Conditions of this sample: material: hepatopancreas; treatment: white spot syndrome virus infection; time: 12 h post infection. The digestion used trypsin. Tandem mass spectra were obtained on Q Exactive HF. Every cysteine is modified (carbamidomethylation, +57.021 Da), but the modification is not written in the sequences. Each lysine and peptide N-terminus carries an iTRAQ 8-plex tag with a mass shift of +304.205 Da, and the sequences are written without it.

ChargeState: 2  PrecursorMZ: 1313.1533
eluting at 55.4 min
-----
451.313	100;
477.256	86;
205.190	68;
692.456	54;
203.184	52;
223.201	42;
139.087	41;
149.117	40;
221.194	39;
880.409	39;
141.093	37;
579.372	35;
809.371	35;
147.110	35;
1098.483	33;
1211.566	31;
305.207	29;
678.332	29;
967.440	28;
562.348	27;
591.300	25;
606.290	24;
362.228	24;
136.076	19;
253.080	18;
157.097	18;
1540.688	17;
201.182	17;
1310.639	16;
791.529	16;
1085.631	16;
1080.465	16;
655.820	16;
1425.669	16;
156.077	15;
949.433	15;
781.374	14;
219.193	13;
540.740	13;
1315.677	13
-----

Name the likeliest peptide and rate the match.
GDNSMASMLVDDMYVLQK
Confidence in the match: 0.99

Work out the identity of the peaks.
| m/z | ion |
|---|---|
| 136.076 | imm. Y |
| 362.228 | b1+ |
| 451.313 | y1+ |
| 477.256 | b2+ |
| 562.348 | y2-NH3+ |
| 579.372 | y2+ |
| 591.300 | b3+ |
| 678.332 | b4+ |
| 692.456 | y3+ |
| 781.374 | a5+ |
| 791.529 | y4+ |
| 809.371 | b5+ |
| 880.409 | b6+ |
| 949.433 | b7-H2O+ |
| 967.440 | b7+ |
| 1080.465 | b8-H2O+ |
| 1085.631 | y6+ |
| 1098.483 | b8+ |
| 1211.566 | b9+ |
| 1310.639 | b10+ |
| 1315.677 | y8+ |
| 1425.669 | b11+ |
| 1540.688 | b12+ |

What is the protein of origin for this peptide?
MAM domain-containing protein (C7M84_021446, A0A423S9J4), residues 40 to 57.

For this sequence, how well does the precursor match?
Calculated m/z: 1313.1628; error: -7.2 ppm.